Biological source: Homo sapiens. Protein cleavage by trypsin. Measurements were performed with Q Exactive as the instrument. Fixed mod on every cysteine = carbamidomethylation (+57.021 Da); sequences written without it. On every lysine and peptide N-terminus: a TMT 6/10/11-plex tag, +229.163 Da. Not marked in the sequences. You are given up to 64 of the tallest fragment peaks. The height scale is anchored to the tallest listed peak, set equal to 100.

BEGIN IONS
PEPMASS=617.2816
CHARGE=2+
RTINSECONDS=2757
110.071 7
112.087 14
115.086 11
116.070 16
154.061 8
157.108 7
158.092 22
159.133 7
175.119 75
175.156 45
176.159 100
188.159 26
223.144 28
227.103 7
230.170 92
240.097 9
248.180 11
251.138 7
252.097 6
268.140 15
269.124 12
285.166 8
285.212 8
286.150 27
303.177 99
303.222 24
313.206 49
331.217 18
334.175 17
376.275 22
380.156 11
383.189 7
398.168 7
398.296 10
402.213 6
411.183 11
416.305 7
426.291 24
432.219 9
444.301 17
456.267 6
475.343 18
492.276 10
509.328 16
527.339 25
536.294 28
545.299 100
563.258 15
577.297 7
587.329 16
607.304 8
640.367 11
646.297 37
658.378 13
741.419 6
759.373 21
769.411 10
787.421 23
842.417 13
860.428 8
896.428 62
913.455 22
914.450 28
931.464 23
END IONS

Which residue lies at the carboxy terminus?
Residue: arginine (R).

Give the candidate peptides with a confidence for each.
* T(ph)LM(ox)MEQR 0.95

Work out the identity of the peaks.
112.087 is R-NH3 immonium, 157.108 is y1-H2O, 158.092 is y1-NH3, 175.119 is y1, 230.170 is tag ion, 285.166 is y2-H2O, 286.150 is y2-NH3, 303.177 is y2, 383.189 is a1, 411.183 is b1, 426.291 is b2-H3PO4, 432.219 is y3, 563.258 is y4, 607.304 is b3-CH4SO, 646.297 is y5-CH4SO

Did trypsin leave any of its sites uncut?
No missed sites.